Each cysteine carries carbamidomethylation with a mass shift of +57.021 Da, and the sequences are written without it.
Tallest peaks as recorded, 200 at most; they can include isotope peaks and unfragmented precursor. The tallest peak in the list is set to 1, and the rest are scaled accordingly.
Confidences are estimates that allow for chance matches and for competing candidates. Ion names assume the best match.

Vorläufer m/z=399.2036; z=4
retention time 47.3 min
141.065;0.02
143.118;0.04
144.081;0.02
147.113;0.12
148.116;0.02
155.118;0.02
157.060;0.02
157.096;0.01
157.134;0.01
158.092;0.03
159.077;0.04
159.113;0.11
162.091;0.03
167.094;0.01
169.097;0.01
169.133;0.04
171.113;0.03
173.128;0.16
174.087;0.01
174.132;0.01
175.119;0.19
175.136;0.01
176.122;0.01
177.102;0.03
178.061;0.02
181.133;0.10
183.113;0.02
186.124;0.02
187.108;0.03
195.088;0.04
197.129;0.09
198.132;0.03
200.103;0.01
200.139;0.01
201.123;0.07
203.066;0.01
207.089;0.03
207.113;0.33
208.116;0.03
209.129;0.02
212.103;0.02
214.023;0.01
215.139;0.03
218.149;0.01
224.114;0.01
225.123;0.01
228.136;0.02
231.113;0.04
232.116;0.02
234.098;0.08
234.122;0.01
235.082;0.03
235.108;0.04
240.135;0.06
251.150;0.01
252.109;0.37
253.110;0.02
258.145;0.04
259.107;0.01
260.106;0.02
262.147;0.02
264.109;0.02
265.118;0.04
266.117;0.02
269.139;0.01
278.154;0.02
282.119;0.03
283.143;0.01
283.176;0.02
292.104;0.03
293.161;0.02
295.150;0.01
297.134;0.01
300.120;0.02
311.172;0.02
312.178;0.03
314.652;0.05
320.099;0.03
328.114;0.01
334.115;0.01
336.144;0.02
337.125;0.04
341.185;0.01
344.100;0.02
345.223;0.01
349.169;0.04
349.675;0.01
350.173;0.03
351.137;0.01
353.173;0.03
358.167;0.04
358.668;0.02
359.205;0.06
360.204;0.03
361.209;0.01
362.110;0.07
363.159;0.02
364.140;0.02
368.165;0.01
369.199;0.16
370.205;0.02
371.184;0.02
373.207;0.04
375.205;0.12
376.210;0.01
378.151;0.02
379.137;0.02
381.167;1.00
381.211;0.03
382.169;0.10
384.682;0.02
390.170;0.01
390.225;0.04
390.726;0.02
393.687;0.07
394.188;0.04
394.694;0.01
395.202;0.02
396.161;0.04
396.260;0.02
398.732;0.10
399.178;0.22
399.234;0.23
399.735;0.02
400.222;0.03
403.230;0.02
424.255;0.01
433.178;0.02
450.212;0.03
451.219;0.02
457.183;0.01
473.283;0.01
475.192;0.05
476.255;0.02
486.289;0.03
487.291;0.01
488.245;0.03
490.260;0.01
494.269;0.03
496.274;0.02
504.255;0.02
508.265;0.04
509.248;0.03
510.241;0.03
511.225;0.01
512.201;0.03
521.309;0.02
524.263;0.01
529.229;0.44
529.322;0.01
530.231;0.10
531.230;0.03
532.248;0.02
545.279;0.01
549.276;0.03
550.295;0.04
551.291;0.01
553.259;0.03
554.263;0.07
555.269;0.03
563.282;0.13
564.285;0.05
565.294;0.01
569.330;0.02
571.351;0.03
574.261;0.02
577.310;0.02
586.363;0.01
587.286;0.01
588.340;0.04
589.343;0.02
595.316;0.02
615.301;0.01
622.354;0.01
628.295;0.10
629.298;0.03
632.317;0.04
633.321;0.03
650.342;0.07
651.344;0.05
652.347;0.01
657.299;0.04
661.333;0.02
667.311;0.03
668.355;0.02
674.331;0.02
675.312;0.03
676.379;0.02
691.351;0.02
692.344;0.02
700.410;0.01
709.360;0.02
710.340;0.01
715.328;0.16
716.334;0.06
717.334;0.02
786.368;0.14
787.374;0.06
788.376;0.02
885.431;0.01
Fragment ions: 158.09 = y1-NH3 | 174.09 = a2 | 175.12 = y1 | 176.12 = y1 iso1 | 231.11 = a3 | 240.14 = internal-VAS-H2O | 258.15 = internal-VAS | 259.11 = b3 | 264.11 = internal-SGH-H2O | 265.12 = y4++ | 282.12 = internal-SGH | 295.15 = y2-NH3 | 312.18 = y2 | 314.65 = y5++ | 349.17 = y6-H2O++ | 358.17 = y6++ | 358.67 = y6++ iso1 | 368.17 = a4 | 369.20 = y3 | 370.21 = y3 iso1 | 378.15 = b4-H2O | 379.14 = b4-NH3 | 384.68 = y7-H2O++ | 393.69 = y7++ | 394.19 = y7++ iso1 | 394.69 = y7++ iso2 | 395.20 = internal-SGHI | 396.16 = b4 | 509.25 = b5 | 512.20 = y4-NH3 | 529.23 = y4 | 530.23 = y4 iso1 | 531.23 = y4 iso2 | 628.30 = y5 | 629.30 = y5 iso1 | 668.36 = y12++ | 691.35 = b7-H2O | 692.34 = b7-NH3 | 709.36 = b7 | 710.34 = b14++ | 715.33 = y6 | 716.33 = y6 iso1 | 717.33 = y6 iso2 | 786.37 = y7 | 787.37 = y7 iso1 | 788.38 = y7 iso2 | 885.43 = y8
Top candidate: NSGHIVTVASVCGHR
Match confidence: 99%
Modified residues: only the fixed ones
Intensity explained: 27%
Source protein: 17-beta-hydroxysteroid dehydrogenase 13 (Hsd17b13, Q5M875)
Species: Rattus norvegicus

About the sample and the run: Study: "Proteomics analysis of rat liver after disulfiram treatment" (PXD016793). Origin (species): Rattus norvegicus. Sample conditions: strain: Sprague-Dawley; material: liver; treatment: disulfiram; dose: 100 mg/kg body weight; medium: standard diet; time: 12 weeks. Digestion was done with trypsin. Instrument = Q Exactive; fragmentation = HCD.